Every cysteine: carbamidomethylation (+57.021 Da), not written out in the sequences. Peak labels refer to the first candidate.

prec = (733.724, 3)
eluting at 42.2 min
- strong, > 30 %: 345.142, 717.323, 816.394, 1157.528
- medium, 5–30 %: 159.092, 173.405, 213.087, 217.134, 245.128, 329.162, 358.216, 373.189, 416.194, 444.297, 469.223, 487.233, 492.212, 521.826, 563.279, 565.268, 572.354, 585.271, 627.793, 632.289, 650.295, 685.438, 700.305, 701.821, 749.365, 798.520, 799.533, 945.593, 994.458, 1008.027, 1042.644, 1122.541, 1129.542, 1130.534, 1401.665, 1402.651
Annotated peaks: 444.297 y4, 572.354 y5 +Q, 685.438 y6 +I, 798.520 y7 +L, 945.593 y8 +F, 1042.644 y9 +P, 521.826 y9^2+, 1008.027 y19^2+, 469.223 b10^2+, 994.458 b11 +G, 1157.528 b12 +Y, 627.793 b13^2+ +P, 358.216 int PFL
Peptide: ALDEAAHATGGYPFLIQLVGR
Est. probability: 90%
Runners-up: n/a
Mods: none; Formula: C100H155N27O29; Explained intensity: 34%; Organism: Ferrimicrobium acidiphilum

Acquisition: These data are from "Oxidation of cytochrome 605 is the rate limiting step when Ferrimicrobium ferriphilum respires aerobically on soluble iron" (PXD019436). The material is from Ferrimicrobium acidiphilum DSM 19497. Sample details: strain: DSM 19497; material: cells. enzyme=trypsin. The peptide ions were fragmented by HCD; the mass spectrometer was Orbitrap Fusion.